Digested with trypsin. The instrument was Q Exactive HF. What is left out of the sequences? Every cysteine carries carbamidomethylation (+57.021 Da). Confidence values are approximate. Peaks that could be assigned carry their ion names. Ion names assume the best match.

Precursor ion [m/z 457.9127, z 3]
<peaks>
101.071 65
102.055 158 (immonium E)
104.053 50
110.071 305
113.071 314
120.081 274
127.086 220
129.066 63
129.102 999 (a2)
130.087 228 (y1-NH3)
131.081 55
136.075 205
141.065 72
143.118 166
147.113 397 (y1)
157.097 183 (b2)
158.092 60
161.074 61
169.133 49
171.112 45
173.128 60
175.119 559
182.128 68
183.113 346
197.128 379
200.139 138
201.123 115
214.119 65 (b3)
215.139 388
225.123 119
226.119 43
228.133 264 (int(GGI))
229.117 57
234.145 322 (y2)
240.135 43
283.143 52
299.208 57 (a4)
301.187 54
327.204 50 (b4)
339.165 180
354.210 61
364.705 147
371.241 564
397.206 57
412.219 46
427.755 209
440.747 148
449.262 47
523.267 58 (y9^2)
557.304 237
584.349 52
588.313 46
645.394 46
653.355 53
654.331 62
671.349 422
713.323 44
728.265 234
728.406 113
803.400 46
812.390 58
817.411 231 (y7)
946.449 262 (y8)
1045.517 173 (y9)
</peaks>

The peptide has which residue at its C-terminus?
Lysine, symbol K.

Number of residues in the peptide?
Number of residues: 13.

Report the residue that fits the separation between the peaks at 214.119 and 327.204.
The gap equals 113.085 and corresponds to leucine or isoleucine (L/I), which has a residue mass of 113.084.

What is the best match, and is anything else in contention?
1. VGGIVETNRPDSK | 99%

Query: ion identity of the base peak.
The m/z 129.102 peak is a2, meaning the first 2 residues (VG), charge 1+, minus CO.